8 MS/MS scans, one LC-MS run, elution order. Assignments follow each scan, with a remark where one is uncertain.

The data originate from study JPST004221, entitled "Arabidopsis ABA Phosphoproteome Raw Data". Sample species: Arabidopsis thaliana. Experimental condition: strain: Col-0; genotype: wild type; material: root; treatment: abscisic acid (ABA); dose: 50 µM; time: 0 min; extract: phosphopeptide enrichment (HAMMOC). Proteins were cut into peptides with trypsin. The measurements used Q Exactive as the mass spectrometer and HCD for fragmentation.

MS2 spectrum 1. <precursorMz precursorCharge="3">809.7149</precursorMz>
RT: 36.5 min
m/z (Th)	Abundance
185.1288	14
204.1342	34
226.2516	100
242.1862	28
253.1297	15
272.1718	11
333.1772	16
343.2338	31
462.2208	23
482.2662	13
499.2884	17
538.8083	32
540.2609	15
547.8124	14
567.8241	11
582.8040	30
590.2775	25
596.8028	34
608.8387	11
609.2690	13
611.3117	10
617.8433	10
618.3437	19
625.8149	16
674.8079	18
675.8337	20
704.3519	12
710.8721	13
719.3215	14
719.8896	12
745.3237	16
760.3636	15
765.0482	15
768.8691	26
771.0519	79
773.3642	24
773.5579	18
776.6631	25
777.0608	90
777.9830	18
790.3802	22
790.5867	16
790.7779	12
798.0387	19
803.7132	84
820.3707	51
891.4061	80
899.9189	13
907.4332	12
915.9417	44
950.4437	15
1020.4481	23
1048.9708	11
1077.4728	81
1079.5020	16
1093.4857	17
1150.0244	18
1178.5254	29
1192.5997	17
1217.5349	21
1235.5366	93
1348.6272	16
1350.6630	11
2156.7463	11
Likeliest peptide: KITSS[Phospho]PKQEIGTGEATEQEEGK
Posterior probability: 90%
Other possibilities: KITS[Phospho]SPKQEIGTGEATEQEEGK - 5%
Localization is not certain.
Precursor error: +0.6 ppm
Labelled peaks for the first candidate: y2 = 204.1342, y3 = 333.1772, y4 = 462.2208, y5 = 590.2775, y6 = 719.3215, y7 = 820.3707, y8 = 891.4061, y9 = 1020.4481, y10 = 1077.4728, y11 = 1178.5254, y12 = 1235.5366, y13 = 1348.6272, y13^2+ = 674.8079, y17^2+ = 915.9417, y20^2+ = 1093.4857, y21^2+ = 1150.0244, b2 = 242.1862, b3 = 343.2338, b9 = 1079.5020, b9^2+ = 540.2609, b10 = 1192.5997, b10^2+ = 596.8028, b12 = 1350.6630, b12^2+ = 675.8337, b13^2+ = 704.3519, b14^2+ = 768.8691, y12-18 = 1217.5349, y12-18^2+ = 609.2690, y17-17^2+ = 907.4332, y18-98^2+ = 950.4437, b5-98 = 499.2884, b10-98^2+ = 547.8124, b14-98^2+ = 719.8896, b14-17^2+ = 760.3636, parent-98^3+ = 777.0608, parent-18^3+ = 803.7132

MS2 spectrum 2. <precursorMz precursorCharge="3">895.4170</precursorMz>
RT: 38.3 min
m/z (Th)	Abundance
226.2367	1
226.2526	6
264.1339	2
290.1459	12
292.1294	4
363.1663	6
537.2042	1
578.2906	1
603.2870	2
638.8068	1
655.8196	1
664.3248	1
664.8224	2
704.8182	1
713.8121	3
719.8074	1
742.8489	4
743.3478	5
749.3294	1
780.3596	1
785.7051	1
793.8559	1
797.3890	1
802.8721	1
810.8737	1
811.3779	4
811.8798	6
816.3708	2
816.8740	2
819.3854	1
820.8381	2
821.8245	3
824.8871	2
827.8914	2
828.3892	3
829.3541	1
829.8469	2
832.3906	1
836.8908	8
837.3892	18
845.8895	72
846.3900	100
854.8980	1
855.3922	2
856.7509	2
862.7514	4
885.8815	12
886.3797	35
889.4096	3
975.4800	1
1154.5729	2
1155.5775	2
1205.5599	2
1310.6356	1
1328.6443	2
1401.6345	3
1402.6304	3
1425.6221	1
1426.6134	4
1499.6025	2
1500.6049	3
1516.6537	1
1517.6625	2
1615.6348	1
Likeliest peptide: ITSS[Phospho]PKQEIGTGEATEQEEGKEQK
Posterior probability: 40%
Other possibilities: ITS[Phospho]SPKQEIGTGEATEQEEGKEQK - 10%; IT[Phospho]SSPKQEIGTGEATEQEEGKEQK - 5%; another sequence or form - 45%
Localization is not certain.
Labelled peaks for the first candidate: y8 = 975.4800, y10 = 1205.5599, y10^2+ = 603.2870, y11^2+ = 638.8068, y15^2+ = 810.8737, b13^2+ = 704.8182, b16^2+ = 855.3922, b16-18^2+ = 846.3900, parent-98^3+ = 862.7514, parent-18^3+ = 889.4096

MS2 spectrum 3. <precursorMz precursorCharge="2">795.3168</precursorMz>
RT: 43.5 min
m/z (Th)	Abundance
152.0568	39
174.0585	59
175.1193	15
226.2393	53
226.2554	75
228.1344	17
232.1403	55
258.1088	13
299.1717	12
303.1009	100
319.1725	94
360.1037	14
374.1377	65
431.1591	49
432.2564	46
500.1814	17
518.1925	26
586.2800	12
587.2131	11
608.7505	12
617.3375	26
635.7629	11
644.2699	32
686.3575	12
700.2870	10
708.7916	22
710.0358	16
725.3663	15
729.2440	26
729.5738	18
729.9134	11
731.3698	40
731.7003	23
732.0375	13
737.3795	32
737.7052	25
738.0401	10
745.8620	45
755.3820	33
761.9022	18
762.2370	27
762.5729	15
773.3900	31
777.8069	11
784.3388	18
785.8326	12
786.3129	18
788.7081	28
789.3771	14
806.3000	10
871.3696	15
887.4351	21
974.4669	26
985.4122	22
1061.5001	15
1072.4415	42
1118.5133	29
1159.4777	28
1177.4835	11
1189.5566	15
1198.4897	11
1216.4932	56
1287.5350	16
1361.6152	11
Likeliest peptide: [Acetyl]-MEAGSSNSS[Phospho]GQLSGR
Posterior probability: 99%
Other possibilities: none close
Precursor error: +0.1 ppm
Labelled peaks: y1 = 175.1193, y2 = 232.1403, y3 = 319.1725, y4 = 432.2564, y6 = 617.3375, y7 = 784.3388, y8 = 871.3696, y9 = 985.4122, y10 = 1072.4415, y11 = 1159.4777, y12 = 1216.4932, y12^2+ = 608.7505, y13 = 1287.5350, y13^2+ = 644.2699, y14^2+ = 708.7916, b1 = 174.0585, b2 = 303.1009, b3 = 374.1377, b4 = 431.1591, b5 = 518.1925, b8 = 806.3000, y7-98 = 686.3575, y8-98 = 773.3900, y9-98 = 887.4351, y10-98 = 974.4669, y11-98 = 1061.5001, y12-98 = 1118.5133, y12-18 = 1198.4897, y13-98 = 1189.5566, y13-17^2+ = 635.7629, b5-18 = 500.1814, b6-18 = 587.2131, parent-18^2+ = 786.3129, internal EAG = 258.1088, internal GQL = 299.1717

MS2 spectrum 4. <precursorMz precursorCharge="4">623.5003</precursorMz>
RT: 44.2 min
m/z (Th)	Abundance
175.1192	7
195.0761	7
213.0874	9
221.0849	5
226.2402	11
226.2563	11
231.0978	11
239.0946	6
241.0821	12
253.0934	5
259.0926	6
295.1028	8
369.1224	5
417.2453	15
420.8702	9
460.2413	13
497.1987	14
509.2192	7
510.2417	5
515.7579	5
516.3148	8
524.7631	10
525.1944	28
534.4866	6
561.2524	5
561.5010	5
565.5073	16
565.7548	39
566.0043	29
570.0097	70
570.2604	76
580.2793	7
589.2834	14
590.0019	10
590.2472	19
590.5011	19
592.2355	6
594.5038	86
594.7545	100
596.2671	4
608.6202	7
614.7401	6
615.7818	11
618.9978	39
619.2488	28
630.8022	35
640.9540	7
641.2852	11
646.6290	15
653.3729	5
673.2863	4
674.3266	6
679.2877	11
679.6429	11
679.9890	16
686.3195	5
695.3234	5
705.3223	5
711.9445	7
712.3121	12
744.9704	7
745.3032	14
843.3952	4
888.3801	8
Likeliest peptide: EEVDHIS[Phospho]NET[Phospho]EEHEHVLER
Posterior probability: 99%
Other possibilities: none close
Precursor error: -0.7 ppm
Labelled peaks: y1 = 175.1192, y3 = 417.2453, y4 = 516.3148, y5 = 653.3729, y7^2+ = 460.2413, y8^2+ = 524.7631, y9^2+ = 589.2834, y16^3+ = 711.9445, y17^3+ = 744.9704, b2 = 259.0926, y8-18^2+ = 515.7579, y9-18^2+ = 580.2793, y10-98^2+ = 630.8022, y11-98^2+ = 695.3234, b2-18 = 241.0821, b5-18 = 592.2355, b6-18 = 705.3223, a2 = 231.0978, parent-18^4+ = 618.9978, parent-17^4+ = 619.2488, internal EEHE = 525.1944, y17^3+ 13C = 745.3032

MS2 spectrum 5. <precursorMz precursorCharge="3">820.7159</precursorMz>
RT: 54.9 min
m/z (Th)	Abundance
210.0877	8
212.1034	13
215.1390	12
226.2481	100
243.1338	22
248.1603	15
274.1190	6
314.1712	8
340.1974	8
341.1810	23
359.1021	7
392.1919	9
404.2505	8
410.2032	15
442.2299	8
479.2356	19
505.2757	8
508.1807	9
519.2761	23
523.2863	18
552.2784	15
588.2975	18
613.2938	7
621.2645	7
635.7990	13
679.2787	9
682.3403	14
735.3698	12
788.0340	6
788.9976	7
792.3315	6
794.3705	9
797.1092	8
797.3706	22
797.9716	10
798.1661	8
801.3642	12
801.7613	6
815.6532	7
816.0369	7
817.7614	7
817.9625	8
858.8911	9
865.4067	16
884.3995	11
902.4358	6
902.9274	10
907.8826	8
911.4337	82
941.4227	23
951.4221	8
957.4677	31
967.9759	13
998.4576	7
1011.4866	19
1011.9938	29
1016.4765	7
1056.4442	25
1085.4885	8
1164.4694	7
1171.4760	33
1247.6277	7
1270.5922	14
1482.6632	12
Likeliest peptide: AS[Phospho]SISIPNKPDPSEPNSAPSEQK
Posterior probability: 55%
Other possibilities: ASS[Phospho]ISIPNKPDPSEPNSAPSEQK - 35%
Localization is not certain.
Labelled peaks for the first candidate: y5 = 588.2975, y9 = 957.4677, y9^2+ = 479.2356, y12 = 1270.5922, y12^2+ = 635.7990, y14 = 1482.6632, y17^2+ = 911.4337, y18^2+ = 967.9759, y19^2+ = 1011.4866, y15-17^2+ = 797.3706, y17-18^2+ = 902.4358, y17-17^2+ = 902.9274, b4-98 = 341.1810, b5-18 = 508.1807, b6-18 = 621.2645, internal PNK = 340.1974, internal PNKPD = 552.2784, y19^2+ 13C = 1011.9938

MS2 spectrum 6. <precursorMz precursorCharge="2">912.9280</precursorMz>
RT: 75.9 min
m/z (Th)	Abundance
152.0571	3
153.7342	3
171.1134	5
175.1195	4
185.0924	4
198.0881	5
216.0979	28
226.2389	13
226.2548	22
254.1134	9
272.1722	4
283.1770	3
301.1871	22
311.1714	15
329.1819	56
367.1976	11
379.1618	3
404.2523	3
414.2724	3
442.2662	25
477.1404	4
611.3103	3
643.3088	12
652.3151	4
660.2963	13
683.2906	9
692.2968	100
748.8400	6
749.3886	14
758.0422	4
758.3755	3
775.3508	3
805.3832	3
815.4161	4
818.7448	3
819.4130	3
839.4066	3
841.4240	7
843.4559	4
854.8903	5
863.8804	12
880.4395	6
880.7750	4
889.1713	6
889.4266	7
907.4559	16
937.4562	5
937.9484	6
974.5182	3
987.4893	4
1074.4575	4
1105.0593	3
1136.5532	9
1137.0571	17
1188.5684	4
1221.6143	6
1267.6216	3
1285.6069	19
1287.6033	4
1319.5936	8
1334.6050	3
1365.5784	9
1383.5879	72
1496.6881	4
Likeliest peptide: NTLLPPDS[Phospho]PGTSSLM[Oxidation]AK
Posterior probability: 90%
Other possibilities: none close
Precursor error: +2.1 ppm
Labelled peaks: y9 = 907.4559, y10 = 1074.4575, y13 = 1383.5879, y13^2+ = 692.2968, y14^2+ = 748.8400, y15^2+ = 805.3832, b2 = 216.0979, b3 = 329.1819, b4 = 442.2662, y9-64 = 843.4559, y12-98 = 1188.5684, y13-98 = 1285.6069, y13-64 = 1319.5936, y13-18 = 1365.5784, y13-98^2+ = 643.3088, y13-64^2+ = 660.2963, y13-18^2+ = 683.2906, b2-18 = 198.0881, b3-18 = 311.1714, a3 = 301.1871, a4 = 414.2724, internal PPDS[Phospho] = 477.1404

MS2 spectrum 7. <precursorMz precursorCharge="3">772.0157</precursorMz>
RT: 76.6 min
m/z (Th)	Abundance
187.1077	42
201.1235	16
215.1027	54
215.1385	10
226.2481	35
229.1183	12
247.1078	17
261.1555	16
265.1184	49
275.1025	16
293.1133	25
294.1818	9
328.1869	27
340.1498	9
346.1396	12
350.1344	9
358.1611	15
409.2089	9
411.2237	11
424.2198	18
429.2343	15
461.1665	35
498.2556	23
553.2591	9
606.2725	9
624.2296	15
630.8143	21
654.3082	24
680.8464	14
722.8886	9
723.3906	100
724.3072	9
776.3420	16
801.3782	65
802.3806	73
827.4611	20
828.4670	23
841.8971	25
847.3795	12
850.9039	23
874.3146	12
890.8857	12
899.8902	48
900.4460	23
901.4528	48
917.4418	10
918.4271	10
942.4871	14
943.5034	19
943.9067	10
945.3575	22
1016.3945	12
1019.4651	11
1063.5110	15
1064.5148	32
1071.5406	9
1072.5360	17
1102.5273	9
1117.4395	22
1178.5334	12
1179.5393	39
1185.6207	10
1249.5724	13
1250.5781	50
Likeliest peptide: DVLTSPPVDSSVTAATS[Phospho]SENEK
Posterior probability: 60%
Other possibilities: DVLTSPPVDSSVTAAT[Phospho]SSENEK - 25%; DVLTSPPVDSSVTAATSS[Phospho]ENEK - 5%
Localization is not certain.
Labelled peaks for the first candidate: y5 = 606.2725, y7 = 874.3146, y8 = 945.3575, y9 = 1016.3945, y10 = 1117.4395, y17^2+ = 899.8902, b2 = 215.1027, b3 = 328.1869, b4 = 429.2343, y7-98 = 776.3420, y8-98 = 847.3795, y10-98 = 1019.4651, y16-98^2+ = 802.3806, y17-98^2+ = 850.9039, y17-18^2+ = 890.8857, b4-18 = 411.2237, b5-18 = 498.2556, a2 = 187.1077, internal PPV = 294.1818, internal PPVD = 409.2089
Further peaks fit a co-eluting peptide: EYADYVFTEYGGK/2 at m/z 771.34, with y3 = 261.1555, b2 = 293.1133, y4 = 424.2198, y5 = 553.2591, y6 = 654.3082, y7 = 801.3782, y8 = 900.4460, y9 = 1063.5110, y10 = 1178.5334, y11 = 1249.5724

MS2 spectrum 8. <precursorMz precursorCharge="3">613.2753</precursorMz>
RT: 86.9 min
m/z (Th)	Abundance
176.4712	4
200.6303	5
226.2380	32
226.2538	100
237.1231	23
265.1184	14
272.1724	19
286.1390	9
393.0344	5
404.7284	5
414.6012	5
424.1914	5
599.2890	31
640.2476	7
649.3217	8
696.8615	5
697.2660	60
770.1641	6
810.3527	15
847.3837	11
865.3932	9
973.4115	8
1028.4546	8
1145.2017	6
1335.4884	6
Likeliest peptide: TYVADVSEYLGSNS[Phospho]PR
Posterior probability: 80%
Other possibilities: TYVADVSEYLGS[Phospho]NSPR - 10%
Localization is not certain.
Labelled peaks for the first candidate: y2 = 272.1724, y5 = 640.2476, y6 = 697.2660, y7 = 810.3527, y8 = 973.4115, b2 = 265.1184, b6 = 649.3217, b8 = 865.3932, b9 = 1028.4546, y6-98 = 599.2890, b8-18 = 847.3837, a2 = 237.1231, internal VAD = 286.1390